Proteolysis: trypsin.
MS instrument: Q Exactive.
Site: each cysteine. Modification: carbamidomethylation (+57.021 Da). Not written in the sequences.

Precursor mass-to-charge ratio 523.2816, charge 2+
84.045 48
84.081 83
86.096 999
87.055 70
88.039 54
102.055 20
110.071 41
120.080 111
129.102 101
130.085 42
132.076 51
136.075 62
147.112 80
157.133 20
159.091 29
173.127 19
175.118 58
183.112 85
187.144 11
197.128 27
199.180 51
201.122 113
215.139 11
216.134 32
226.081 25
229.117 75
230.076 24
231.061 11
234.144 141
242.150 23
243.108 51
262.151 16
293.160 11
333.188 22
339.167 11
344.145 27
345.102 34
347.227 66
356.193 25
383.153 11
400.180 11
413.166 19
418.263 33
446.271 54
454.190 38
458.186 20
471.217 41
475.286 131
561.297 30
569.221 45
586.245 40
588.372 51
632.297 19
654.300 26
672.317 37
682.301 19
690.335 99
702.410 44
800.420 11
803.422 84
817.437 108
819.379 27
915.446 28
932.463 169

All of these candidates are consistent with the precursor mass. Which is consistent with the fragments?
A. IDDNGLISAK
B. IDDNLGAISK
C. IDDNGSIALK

It's B: IDDNLGAISK.

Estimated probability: 0.99
Peak identities: 84.081 = imm K-NH3 | 86.096 = imm L/I | 87.055 = imm N | 88.039 = imm D | 129.102 = y1-H2O | 130.085 = y1-NH3 | 147.112 = y1 | 201.122 = a2 | 216.134 = y2-H2O | 229.117 = b2 | 230.076 = DN internal | 231.061 = DD internal | 234.144 = y2 | 242.150 = LGA internal | 344.145 = b3 | 345.102 = DDN internal | 347.227 = y3 | 356.193 = NLGA internal | 400.180 = DNLG internal | 418.263 = y4 | 458.186 = b4 | 475.286 = y5 | 588.372 = y6 | 682.301 = b7-NH3 | 702.410 = y7 | 817.437 = y8 | 932.463 = y9